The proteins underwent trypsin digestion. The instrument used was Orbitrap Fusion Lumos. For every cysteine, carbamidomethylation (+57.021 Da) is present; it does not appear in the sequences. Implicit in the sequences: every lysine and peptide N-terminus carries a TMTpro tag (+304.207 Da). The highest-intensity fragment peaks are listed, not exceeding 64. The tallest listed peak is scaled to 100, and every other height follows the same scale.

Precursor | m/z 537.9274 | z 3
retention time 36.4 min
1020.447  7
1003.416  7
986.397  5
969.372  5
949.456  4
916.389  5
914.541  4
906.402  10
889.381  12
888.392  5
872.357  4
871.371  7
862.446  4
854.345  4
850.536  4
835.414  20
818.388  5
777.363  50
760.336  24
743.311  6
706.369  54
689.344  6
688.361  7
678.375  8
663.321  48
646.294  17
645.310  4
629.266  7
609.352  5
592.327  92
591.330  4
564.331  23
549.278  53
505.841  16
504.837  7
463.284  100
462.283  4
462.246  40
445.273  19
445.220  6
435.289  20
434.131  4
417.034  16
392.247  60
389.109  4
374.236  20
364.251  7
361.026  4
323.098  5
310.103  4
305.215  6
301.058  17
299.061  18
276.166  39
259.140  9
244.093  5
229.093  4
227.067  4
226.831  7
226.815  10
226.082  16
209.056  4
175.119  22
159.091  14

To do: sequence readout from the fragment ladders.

The precursor ion (m/z 537.9274, charge 3+) has a neutral mass of 1610.760 Da.

y ladder, starting at 19.018 for water plus a proton, read from the C-terminus:
y1 175.119: +156.101 = R
y2 276.166: +101.047 = T
y3 462.246: +186.080 = W
y4 549.278: +87.032 = S
y5 663.321: +114.043 = N
y6 777.363: +114.042 = N
y7 906.402: +129.039 = E
y8 1020.447: +114.045 = N
Final y -> MH+: 591.32 = a mass that would fit T + W, after taking off the terminal +304.21

b series, reading in from the N-terminus, initial value a proton (1.007):
b1 392.247: +391.240 = S with the terminal +304.21
b2 463.284: +71.037 = A
b3 592.327: +129.043 = E
b4 706.369: +114.042 = N
b5 835.414: +129.045 = E
b6 949.456: +114.042 = N

The matched peptide reads SAENENNSWTR and has a calculated mass of 1610.761 Da.

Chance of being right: 0.99
What each peak is:
mz,ion
175.12,y1
276.17,y2
462.25,y3
549.28,y4
663.32,y5
777.36,y6
906.40,y7
1020.45,y8
392.25,b1
463.28,b2
592.33,b3
706.37,b4
835.41,b5
949.46,b6
259.14,y2-NH3
445.22,y3-NH3
645.31,y5-H2O
646.29,y5-NH3
760.34,y6-NH3
888.39,y7-H2O
889.38,y7-NH3
1003.42,y8-NH3
445.27,b2-H2O
688.36,b4-H2O
689.34,b4-NH3
818.39,b5-NH3
364.25,a1
435.29,a2
564.33,a3
678.38,a4
226.08,EN-H2O internal
229.09,NN internal
244.09,EN internal
159.09,imm(W)
305.22,whole tag